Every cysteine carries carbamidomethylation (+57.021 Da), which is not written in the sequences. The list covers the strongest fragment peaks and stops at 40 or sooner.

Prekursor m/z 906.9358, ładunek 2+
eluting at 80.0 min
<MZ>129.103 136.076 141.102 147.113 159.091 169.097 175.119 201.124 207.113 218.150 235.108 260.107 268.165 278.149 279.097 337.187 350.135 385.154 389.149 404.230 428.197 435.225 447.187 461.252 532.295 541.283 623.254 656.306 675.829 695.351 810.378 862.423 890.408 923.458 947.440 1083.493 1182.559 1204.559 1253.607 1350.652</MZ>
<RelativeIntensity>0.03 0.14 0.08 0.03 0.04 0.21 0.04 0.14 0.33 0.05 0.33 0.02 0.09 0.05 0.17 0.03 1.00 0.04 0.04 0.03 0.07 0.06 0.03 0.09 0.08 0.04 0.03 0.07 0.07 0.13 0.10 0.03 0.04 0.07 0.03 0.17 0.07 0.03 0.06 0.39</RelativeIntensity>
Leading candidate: AYDIPAVCIDYAGWAK (prob. 99%)
Modifications: only the fixed ones; Molecular formula: C84H121N19O24S; Precursor mass error: +1.0 ppm; Intensity explained: 90%; Protein's organism: Dreissena polymorpha
Fragment assignments: y1-H2O at 129.103; imm(Y) at 136.076; int. PA-CO at 141.102; y1 at 147.113; imm(W) at 159.091; int. PA at 169.097; y2-NH3 at 201.124; a2 at 207.113; y2 at 218.150; b2 at 235.108; int. VC at 260.107; int. PAV at 268.165; int. YD at 279.097; b3 at 350.135; int. CID at 389.149; y3 at 404.230; int. PAVC at 428.197; y4 at 461.252; int. PAVCI at 541.283; int. PAVCID at 656.306; y12 2+ at 675.829; y6 at 695.351; y7 at 810.378; b8 at 890.408; y8 at 923.458; y9 at 1083.493; y10 at 1182.559; y11 at 1253.607; y12 at 1350.652

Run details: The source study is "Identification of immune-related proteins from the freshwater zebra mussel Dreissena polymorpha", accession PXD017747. The origin of the sample is Dreissena polymorpha. Protease used: trypsin. The mass spectrometer used for acquisition was Q Exactive HF.